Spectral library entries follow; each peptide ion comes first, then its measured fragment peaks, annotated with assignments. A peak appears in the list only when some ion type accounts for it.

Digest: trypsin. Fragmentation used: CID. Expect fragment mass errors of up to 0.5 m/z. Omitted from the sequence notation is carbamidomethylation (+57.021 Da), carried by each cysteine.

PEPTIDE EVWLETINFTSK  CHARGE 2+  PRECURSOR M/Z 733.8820
x=939.5 y=1.00 (y8) | x=810.5 y=0.78 (y7) | x=596.4 y=0.51 (y5) | x=1052.6 y=0.38 (y9) | x=397.2 y=0.30 (b3-H2O) | x=853.5 y=0.23 (b7-H2O) |
x=482.3 y=0.21 (y4) | x=921.6 y=0.20 (y8-H2O) | x=1238.7 y=0.18 (y10) | x=510.3 y=0.18 (b4-H2O) | x=415.2 y=0.13 (b3) | x=528.2 y=0.13 (b4) |
x=871.5 y=0.11 (b7) | x=657.4 y=0.11 (b5) | x=1233.6 y=0.08 (b10) | x=1132.7 y=0.08 (b9) | x=1034.6 y=0.07 (y9-H2O) | x=335.3 y=0.07 (y3) |
x=940.5 y=0.06 (y8 M+1) | x=1215.7 y=0.06 (b10-H2O) | x=1114.7 y=0.06 (b9-H2O) | x=985.6 y=0.05 (b8) | x=811.5 y=0.05 (y7 M+1) | x=639.3 y=0.04 (b5-H2O) |
x=740.4 y=0.04 (b6-H2O) | x=793.5 y=0.04 (y7-NH3) | x=500.3 y=0.04 (a4) | x=872.3 y=0.04 (b7 M+1) | x=792.5 y=0.04 (y7-H2O) | x=1053.6 y=0.03 (y9 M+1)
Posterior probability: 0.99